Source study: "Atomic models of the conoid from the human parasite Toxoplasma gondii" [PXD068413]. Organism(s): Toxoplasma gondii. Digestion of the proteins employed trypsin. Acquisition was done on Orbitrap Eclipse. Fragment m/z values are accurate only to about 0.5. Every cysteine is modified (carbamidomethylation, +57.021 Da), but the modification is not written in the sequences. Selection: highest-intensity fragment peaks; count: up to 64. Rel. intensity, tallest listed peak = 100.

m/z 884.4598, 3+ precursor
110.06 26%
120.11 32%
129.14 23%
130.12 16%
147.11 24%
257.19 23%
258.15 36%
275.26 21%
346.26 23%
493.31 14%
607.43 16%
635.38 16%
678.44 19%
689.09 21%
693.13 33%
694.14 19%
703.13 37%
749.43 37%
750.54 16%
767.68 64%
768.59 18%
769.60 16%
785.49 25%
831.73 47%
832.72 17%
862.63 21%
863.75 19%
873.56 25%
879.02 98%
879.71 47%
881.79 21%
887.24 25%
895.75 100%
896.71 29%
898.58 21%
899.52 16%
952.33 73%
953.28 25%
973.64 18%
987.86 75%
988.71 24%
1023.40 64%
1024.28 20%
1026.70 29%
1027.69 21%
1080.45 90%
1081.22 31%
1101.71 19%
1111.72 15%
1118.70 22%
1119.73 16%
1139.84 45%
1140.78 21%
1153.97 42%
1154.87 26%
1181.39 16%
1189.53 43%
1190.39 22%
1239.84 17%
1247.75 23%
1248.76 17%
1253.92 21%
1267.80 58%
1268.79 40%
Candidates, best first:
1. ASNDRLQIQLQHEQQLAANFAQK, very high
Mods: none
Formula: C113H183N37O37
Calculated monoisotopic mass: 2650.3576 Da
Mass error: +0.0 ppm
Share of listed intensity explained: 68%
Cleavages seen: 16 of 22
From protein: Uncharacterized protein (TGME49_258090, S8GBZ2)
Residues: 476-498
Taxon: Toxoplasma gondii
Observed mass: 2650.358 Da
Residues the ladder does not order: A1-Q7
What each peak is:
110.06 26% "imm(H)"
120.11 32% "imm(F)"
129.14 23% "?"
130.12 16% "?"
147.11 24% "y1"
257.19 23% "y2-H2O"
258.15 36% "?"
275.26 21% "y2"
346.26 23% "y3"
493.31 14% "y4"
607.43 16% "y5"
635.38 16% "b16+++"
678.44 19% "y6"
689.09 21% "?"
693.13 33% "y12++"
694.14 19% "?"
703.13 37% "b12++"
749.43 37% "y7"
750.54 16% "y7 13C"
767.68 64% "b13++"
768.59 18% "?"
769.60 16% "?"
785.49 25% "b7"
831.73 47% "b14++"
832.72 17% "?"
862.63 21% "y8"
863.75 19% "?"
873.56 25% "?"
879.02 98% "?"
879.71 47% "?"
881.79 21% "?"
887.24 25% "?"
895.75 100% "b15++"
896.71 29% "?"
898.58 21% "b8"
899.52 16% "b8 13C"
952.33 73% "b16++"
953.28 25% "?"
973.64 18% "y9-NH3"
987.86 75% "b17++"
988.71 24% "?"
1023.40 64% "b18++"
1024.28 20% "?"
1026.70 29% "b9"
1027.69 21% "b9 13C"
1080.45 90% "b19++"
1081.22 31% "?"
1101.71 19% "y10-NH3"
1111.72 15% "a10"
1118.70 22% "y10"
1119.73 16% "y10 13C"
1139.84 45% "b10"
1140.78 21% "b10 13C"
1153.97 42% "b20++"
1154.87 26% "?"
1181.39 16% "?"
1189.53 43% "b21++"
1190.39 22% "?"
1239.84 17% "?"
1247.75 23% "y11"
1248.76 17% "y11 13C"
1253.92 21% "?"
1267.80 58% "b11"
1268.79 40% "b11 13C"